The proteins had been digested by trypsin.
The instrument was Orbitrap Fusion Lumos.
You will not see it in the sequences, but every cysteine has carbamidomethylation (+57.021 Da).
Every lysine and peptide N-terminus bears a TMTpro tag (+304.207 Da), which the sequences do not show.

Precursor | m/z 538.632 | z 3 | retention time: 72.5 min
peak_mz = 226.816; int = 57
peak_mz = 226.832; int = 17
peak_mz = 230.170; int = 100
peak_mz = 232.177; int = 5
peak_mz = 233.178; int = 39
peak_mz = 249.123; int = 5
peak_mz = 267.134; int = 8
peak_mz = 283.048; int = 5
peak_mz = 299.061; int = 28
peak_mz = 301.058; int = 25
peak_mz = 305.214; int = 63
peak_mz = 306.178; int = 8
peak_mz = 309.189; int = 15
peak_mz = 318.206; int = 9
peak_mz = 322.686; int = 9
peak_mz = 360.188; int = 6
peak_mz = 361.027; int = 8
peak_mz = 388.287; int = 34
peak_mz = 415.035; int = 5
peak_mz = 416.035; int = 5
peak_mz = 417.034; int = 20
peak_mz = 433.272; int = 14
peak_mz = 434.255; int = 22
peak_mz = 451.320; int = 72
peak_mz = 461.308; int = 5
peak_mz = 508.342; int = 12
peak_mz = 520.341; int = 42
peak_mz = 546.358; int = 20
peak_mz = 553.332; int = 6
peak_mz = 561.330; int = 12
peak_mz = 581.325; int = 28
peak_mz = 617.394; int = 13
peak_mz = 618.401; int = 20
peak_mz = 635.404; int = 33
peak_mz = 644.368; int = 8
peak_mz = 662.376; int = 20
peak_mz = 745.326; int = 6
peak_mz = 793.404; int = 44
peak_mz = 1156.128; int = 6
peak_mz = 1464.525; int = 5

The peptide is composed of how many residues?
8 residues.

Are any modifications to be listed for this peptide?
None to report.

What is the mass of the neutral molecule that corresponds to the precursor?
The neutral mass is 1612.874 Da, from (m/z − 1.00728) × 3.

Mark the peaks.
ion	m/z
cleaved tag	305.21
y3++	318.21
b1+	434.26
y1+	451.32
y2-H2O+	520.34
a2+	553.33
b2+	581.33
y3-H2O+	617.39
y3+	635.40
b4+	793.40

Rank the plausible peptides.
{"EFPDWPSK": 0.95}

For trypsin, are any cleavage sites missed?
None present.

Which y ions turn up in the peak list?
y1 and y3.

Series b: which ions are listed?
b1, b2 and b4.

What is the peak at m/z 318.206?
The ion y3++ accounts for m/z 318.206: the last 3 residues (PSK), charge 2+.